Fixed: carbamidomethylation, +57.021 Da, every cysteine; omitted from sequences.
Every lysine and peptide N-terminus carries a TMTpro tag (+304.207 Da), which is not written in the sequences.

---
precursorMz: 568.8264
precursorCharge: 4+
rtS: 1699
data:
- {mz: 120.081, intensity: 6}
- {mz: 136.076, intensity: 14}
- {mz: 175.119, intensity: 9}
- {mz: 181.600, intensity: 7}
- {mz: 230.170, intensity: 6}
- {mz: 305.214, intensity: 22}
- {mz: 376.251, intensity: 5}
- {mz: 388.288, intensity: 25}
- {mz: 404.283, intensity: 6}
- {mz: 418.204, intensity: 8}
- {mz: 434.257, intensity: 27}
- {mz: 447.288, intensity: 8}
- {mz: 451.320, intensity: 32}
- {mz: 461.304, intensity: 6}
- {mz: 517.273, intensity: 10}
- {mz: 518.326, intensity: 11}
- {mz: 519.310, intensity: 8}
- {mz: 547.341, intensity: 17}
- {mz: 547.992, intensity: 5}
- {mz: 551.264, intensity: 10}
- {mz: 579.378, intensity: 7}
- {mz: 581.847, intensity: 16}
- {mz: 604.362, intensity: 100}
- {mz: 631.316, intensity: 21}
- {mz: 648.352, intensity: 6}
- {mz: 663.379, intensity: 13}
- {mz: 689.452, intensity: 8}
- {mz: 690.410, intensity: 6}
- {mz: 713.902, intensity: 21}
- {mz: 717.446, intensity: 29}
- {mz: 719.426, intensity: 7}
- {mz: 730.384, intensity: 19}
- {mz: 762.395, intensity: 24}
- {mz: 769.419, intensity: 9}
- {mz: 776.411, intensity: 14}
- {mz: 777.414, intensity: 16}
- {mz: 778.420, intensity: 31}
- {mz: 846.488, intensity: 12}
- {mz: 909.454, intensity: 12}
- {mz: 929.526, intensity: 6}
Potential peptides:
1. ELGIETYKVNVNER [confident, 99%]
Formula: C88[13C]14H168N22[15N]4O31
Precursor error: +2.0 ppm
Explained intensity: 63%
Backbone bonds with an ion: 12 of 13
Taxon: Mus musculus
Ions assigned: 175.12 (y1); 418.20 (y3); 517.27 (y4); 631.32 (y5); 730.38 (y6); 581.85 (y7(2+)); 663.38 (y8(2+)); 713.90 (y9(2+)); 778.42 (y10(2+)); 434.26 (b1); 547.34 (b2); 604.36 (b3); 717.45 (b4); 846.49 (b5); 769.42 (y10-H2O(2+)); 929.53 (b6-H2O); 689.45 (a4); 136.08 (imm. Y); 305.21 (cleaved tag)

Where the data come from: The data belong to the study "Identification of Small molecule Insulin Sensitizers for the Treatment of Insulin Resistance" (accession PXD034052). Derived from Mus musculus. Sample details: multiplex: pooled TMTpro-16plex channels of mixed experimental conditions. Digestion of the proteins employed trypsin. Tandem mass spectra were obtained on Orbitrap Eclipse by means of HCD fragmentation.